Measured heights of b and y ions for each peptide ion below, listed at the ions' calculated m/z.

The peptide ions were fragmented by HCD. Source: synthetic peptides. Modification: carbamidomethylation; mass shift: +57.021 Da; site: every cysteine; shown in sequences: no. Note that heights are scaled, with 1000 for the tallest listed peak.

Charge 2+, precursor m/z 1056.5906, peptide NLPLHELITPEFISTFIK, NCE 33
peak(147.113, 347) = y1
peak(228.134, 515) = b2
peak(260.197, 379) = y2
peak(325.187, 721) = b3
peak(407.265, 322) = y3
peak(438.271, 63) = b4
peak(508.313, 255) = y4
peak(516.298, 67) = b9++
peak(575.330, 275) = b5
peak(595.345, 580) = y5
peak(629.346, 50) = b11++
peak(702.880, 51) = b12++
peak(704.373, 483) = b6
peak(708.429, 213) = y6
peak(817.457, 499) = b7
peak(837.959, 158) = y14++
peak(855.497, 186) = y7
peak(930.541, 516) = b8
peak(943.027, 118) = y16++
peak(984.540, 86) = y8
peak(1031.588, 569) = b9
peak(1081.593, 1000) = y9
peak(1182.641, 853) = y10
peak(1257.684, 311) = b11
peak(1295.725, 437) = y11
peak(1404.752, 150) = b12
peak(1408.809, 473) = y12
peak(1537.851, 350) = y13
peak(1674.910, 107) = y14

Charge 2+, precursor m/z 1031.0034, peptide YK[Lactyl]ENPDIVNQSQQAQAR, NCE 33
peak(175.119, 213) = y1
peak(246.156, 98) = y2
peak(364.187, 578) = b2
peak(374.215, 118) = y3
peak(445.252, 170) = y4
peak(493.229, 362) = b3
peak(573.310, 139) = y5
peak(607.272, 147) = b4
peak(701.369, 87) = y6
peak(727.871, 40) = y13++
peak(788.401, 273) = y7
peak(916.460, 152) = y8
peak(932.436, 31) = b7
peak(1030.502, 711) = y9
peak(1031.504, 1000) = b8
peak(1129.571, 659) = y10
peak(1242.655, 257) = y11
peak(1357.682, 100) = y12
peak(1454.735, 892) = y13
peak(1568.778, 225) = y14
peak(1697.820, 197) = y15

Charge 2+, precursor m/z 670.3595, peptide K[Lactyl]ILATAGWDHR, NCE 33
peak(175.119, 213) = y1
peak(312.178, 758) = y2
peak(314.207, 398) = b2
peak(421.699, 17) = y7++
peak(427.205, 48) = y3
peak(427.292, 206) = b3
peak(457.217, 19) = y8++
peak(498.329, 33) = b4
peak(513.759, 32) = y9++
peak(613.284, 44) = y4
peak(670.306, 203) = y5
peak(741.343, 222) = y6
peak(842.390, 414) = y7
peak(913.427, 538) = y8
peak(913.514, 12) = b8
peak(1026.512, 1000) = y9
peak(1139.596, 89) = y10

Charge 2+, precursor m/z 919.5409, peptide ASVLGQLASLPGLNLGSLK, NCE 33
peak(147.113, 292) = y1
peak(159.076, 48) = b2
peak(258.145, 218) = b3
peak(260.197, 69) = y2
peak(371.229, 227) = b4
peak(428.250, 62) = b5
peak(556.309, 59) = b6
peak(631.377, 1000) = y6
peak(801.483, 209) = y8
peak(827.462, 54) = b9

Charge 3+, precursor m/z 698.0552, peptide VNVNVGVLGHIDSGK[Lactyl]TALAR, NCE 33
peak(175.119, 139) = y1
peak(214.119, 1000) = b2
peak(246.156, 55) = y2
peak(313.187, 166) = b3
peak(359.240, 37) = y3
peak(427.230, 130) = b4
peak(430.277, 42) = y4
peak(526.298, 68) = b5
peak(531.325, 87) = y5
peak(620.836, 258) = y11++
peak(649.347, 176) = y12++
peak(705.889, 243) = y13++
peak(731.441, 39) = y6
peak(755.423, 109) = y14++
peak(783.934, 477) = y15++
peak(788.462, 72) = y7
peak(833.468, 227) = y16++
peak(875.495, 288) = y8
peak(890.489, 304) = y17++
peak(940.023, 177) = y18++
peak(989.553, 17) = b10
peak(990.521, 608) = y9
peak(997.045, 72) = y19++
peak(1103.605, 439) = y10
peak(1240.664, 217) = y11
peak(1297.686, 357) = y12
peak(1410.770, 159) = y13
peak(1566.860, 41) = y15

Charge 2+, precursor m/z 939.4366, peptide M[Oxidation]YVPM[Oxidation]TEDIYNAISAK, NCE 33
peak(147.113, 153) = y1
peak(218.150, 89) = y2
peak(305.182, 172) = y3
peak(311.106, 736) = b2
peak(410.174, 1000) = b3
peak(418.266, 82) = y4
peak(489.303, 42) = y5
peak(603.346, 94) = y6
peak(734.853, 191) = y13++
peak(766.409, 194) = y7
peak(879.493, 124) = y8
peak(994.520, 82) = y9
peak(1123.563, 112) = y10
peak(1224.611, 260) = y11
peak(1371.646, 60) = y12
peak(1468.699, 430) = y13